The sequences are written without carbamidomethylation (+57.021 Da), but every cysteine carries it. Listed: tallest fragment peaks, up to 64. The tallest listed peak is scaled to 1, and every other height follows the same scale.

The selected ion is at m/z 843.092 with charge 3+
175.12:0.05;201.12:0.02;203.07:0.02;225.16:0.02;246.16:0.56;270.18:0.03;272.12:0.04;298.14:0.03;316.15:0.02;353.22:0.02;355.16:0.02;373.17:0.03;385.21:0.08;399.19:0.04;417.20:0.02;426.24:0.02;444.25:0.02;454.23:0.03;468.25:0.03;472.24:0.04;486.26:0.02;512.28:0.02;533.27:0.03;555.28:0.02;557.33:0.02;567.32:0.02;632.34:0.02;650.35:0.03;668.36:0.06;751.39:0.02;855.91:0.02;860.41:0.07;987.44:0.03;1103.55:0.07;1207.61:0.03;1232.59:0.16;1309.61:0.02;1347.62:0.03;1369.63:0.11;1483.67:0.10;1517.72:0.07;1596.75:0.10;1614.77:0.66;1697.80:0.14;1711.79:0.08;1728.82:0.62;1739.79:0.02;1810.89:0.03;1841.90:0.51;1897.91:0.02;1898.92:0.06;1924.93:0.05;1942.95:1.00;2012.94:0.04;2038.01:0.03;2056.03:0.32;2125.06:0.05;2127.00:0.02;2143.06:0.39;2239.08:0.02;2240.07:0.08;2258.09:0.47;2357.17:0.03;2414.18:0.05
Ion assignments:
175.12 y1 +R
246.16 y2 +A
533.27 y5 +TAD
860.41 y8 +PTE
1103.55 y10 +SR
1232.59 y11 +E
1347.62 y12 +D
1517.72 y14 +GL
1614.77 y15 +P
1728.82 y16 +N
1841.90 y17 +I
1942.95 y18 +T
2056.03 y19 +L
2143.06 y20 +S
2258.09 y21 +D
2357.17 y22 +V
2414.18 y23 +G
270.18 b3 +LGV
385.21 b4 +D
472.24 b5 +S
1596.75 y15-H2O
1711.79 y16-NH3
855.91 y16-H2O++
1924.93 y18-H2O
2038.01 y19-H2O
2125.06 y20-H2O
2240.07 y21-H2O
454.23 b5-H2O
668.36 b7-H2O
444.25 a5
201.12 internal-SL
203.07 internal-DS
272.12 internal-GVD
298.14 internal-DSL-H2O
316.15 internal-DSL
417.20 internal-DSLT
426.24 internal-TINP
Top hit: LGVDSLTINPGLDESRPTETADAR
Assignment confidence: very strong
Next best: none
PTMs: none; Elemental formula: C105H175N31O41; Calculated mass: 2526.2562 Da; Explained intensity: 86%; Backbone bonds with an ion: 17 of 23; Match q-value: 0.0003; Source protein: D-glycero-alpha-D-manno-heptose 1-phosphate guanylyltransferase (hddC2, A0ABY3ZGF4); Residues: 573-596; Species: Streptomyces rimosus; Observed mass: 2526.254 Da

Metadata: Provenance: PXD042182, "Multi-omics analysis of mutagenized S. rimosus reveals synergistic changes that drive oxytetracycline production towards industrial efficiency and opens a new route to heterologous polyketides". The sample was sourced from Streptomyces rimosus subsp. rimosus. Proteins were subjected to digestion with trypsin. Data acquired on Q Exactive HF. Charge deconvolution was applied to those fragments whose charge was readable.